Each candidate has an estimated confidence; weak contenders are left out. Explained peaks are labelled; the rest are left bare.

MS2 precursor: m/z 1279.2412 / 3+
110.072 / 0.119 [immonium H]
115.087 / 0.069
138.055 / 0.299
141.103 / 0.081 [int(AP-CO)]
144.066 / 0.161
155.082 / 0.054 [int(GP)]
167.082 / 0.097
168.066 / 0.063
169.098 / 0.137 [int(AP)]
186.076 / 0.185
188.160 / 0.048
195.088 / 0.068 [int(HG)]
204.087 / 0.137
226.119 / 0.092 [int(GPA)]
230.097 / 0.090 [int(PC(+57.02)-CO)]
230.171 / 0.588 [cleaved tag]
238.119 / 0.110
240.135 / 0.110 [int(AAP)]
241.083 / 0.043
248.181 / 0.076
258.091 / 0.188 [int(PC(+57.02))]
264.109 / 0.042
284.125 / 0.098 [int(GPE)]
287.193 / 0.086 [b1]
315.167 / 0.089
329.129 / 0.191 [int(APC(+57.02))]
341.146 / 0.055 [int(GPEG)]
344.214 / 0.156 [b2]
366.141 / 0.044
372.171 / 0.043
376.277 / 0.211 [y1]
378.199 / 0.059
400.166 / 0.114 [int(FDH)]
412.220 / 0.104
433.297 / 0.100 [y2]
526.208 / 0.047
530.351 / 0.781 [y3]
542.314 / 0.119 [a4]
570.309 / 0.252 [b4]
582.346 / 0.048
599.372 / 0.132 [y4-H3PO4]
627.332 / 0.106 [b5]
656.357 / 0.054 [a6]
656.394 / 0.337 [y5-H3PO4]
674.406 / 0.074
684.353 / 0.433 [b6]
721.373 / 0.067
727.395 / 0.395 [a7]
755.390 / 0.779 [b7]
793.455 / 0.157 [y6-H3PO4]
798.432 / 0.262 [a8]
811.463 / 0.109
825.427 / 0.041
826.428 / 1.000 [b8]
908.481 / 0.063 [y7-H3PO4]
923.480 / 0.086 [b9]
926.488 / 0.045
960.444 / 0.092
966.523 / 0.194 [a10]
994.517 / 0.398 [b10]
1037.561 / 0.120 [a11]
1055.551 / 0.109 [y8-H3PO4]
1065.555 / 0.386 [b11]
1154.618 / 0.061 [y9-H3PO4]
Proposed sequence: (+229.16)-GGPEGGAAPAAPC(+57.02)AAGSGPADTEM(+15.99)EEVFDHGS(+79.97)PGK(+229.16)
Conf.: firm, 98%
PTMs: a TMT 6/10/11-plex tag on the N-terminus, carbamidomethylation on C13, oxidation on M24, phosphorylation on S32 and a TMT 6/10/11-plex tag on K35
Chemical formula: C152[13C]8H246N41[15N]2O60PS2
Explained intensity: 80%
Protein match: SWI/SNF-related matrix-associated actin-dependent regulator of chromatin subfamily A member 5 (Smarca5, Q91ZW3)
Position in protein: 34-68
Taxon: Mus musculus
Order not fixed by the main ion series: P3-E4, P12-S32

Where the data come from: Species of origin: Mus musculus. Sample conditions: strain: C57BL/6J; material: pancreatic islets.